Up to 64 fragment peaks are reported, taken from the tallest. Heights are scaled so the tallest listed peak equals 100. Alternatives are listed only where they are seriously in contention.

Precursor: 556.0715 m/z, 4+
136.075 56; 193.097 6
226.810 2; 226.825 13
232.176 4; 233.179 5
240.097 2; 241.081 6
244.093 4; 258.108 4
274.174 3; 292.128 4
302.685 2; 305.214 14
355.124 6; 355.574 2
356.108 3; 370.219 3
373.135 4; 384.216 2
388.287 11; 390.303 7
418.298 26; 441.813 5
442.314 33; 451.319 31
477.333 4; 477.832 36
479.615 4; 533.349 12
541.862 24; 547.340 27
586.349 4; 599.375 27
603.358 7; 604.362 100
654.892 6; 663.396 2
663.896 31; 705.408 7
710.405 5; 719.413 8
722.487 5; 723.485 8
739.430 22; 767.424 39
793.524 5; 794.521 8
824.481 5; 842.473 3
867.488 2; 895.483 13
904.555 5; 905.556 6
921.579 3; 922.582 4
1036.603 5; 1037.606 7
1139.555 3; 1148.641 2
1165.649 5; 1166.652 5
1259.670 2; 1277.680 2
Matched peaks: y1 (451.319); y2^2 (442.314); y3^2 (477.832); y4^2 (541.862); y5^2 (599.375); y6^2 (663.896); b1 (418.298); b2 (547.340); b3 (604.362); b4 (767.424); b5 (895.483); b7 (1139.555); y4-NH3^2 (533.349); y6-H2O^2 (654.892); y7-NH3^2 (719.413); b3-H2O (586.349); a1 (390.303); a4 (739.430); a5 (867.488); internal QE-H2O (240.097); internal DQ (244.093); internal QE (258.108); internal YQ (292.128); internal QED-H2O (355.124); internal QED (373.135); Y immonium (136.075); intact tag (305.214)
Leading candidate: (tmtpro)-LEGYQEDQAK(tmtpro)K(tmtpro)
How sure: 0.99
Formula: C80[13C]21H164N18[15N]6O30
Error: -0.1 ppm
Matched intensity: 76%
Backbone bonds with an ion: 10 of 10
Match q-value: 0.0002

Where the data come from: Protease for the digest: trypsin. Tandem mass spectra were obtained on Orbitrap Fusion Lumos.